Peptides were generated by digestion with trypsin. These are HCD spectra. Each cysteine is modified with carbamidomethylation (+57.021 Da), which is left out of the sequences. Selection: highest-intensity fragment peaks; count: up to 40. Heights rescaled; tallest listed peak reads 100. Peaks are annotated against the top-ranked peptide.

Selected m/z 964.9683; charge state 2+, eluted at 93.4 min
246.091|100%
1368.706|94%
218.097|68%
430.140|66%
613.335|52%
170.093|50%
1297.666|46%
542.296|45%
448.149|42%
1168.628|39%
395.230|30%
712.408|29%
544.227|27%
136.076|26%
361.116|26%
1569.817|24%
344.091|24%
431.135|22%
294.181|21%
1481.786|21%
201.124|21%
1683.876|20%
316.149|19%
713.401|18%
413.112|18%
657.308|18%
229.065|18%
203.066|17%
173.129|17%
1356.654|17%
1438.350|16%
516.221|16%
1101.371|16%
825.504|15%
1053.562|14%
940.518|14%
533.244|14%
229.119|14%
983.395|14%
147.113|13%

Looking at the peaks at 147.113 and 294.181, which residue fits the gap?
A gap of 147.068 fits phenylalanine (F), residue mass 147.068.

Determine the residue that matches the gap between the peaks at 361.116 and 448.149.
Taking the difference yields 87.033, in agreement with serine (S), residue mass 87.032.

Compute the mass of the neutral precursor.
1927.922 Da, which is the difference m/z − 1.00728 multiplied by 2.

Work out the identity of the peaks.
147.11  y1 +K
294.18  y2 +F
395.23  y3 +T
542.30  y4 +F
613.34  y5 +A
712.41  y6 +V
940.52  y8 +DI
1168.63  y10 +DL
1297.67  y11 +E
1368.71  y12 +A
1481.79  y13 +I
246.09  b2 +NM
361.12  b3 +D
448.15  b4 +S
229.07  b2-NH3
344.09  b3-NH3
430.14  b4-H2O
218.10  a2
173.13  int(SI-CO)
201.12  int(SI)
203.07  int(DS)
229.12  int(DL)
316.15  int(DSI)

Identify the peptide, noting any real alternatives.
NMDSIAEDLDIVAFTFK
Estimated probability: 0.99

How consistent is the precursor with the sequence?
Computed m/z 964.9691, giving -0.9 ppm error.

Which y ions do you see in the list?
y1, y2, y3, y4, y5, y6, y8, y10, y11, y12 and y13.

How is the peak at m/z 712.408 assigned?
The annotation at m/z 712.408 is y6, which stands for the last 6 residues (VAFTFK), charge 1+.

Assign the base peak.
m/z 246.091 is due to b2, that is, the first 2 residues (NM), charge 1+.